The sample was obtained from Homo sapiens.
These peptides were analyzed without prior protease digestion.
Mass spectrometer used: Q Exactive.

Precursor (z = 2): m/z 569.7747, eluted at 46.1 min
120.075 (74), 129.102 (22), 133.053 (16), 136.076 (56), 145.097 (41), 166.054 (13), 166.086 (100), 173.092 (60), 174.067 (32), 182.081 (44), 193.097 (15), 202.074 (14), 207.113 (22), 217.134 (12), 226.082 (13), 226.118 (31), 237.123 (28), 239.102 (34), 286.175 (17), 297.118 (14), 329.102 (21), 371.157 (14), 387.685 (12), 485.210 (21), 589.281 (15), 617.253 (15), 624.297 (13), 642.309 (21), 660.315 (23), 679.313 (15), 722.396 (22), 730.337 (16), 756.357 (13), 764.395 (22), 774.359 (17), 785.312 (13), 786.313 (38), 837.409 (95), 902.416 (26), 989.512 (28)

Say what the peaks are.
145.097: a2, 166.086: y1, 173.092: b2, 237.123: y2, 286.175: b3, 589.281: b6, 642.309: b7-H2O, 660.315: b7, 756.357: b8-H2O, 774.359: b8, 902.416: b9

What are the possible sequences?
TALSESANQAF - 0.99

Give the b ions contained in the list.
b2, b3, b6, b7, b8 and b9.

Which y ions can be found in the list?
y1 and y2.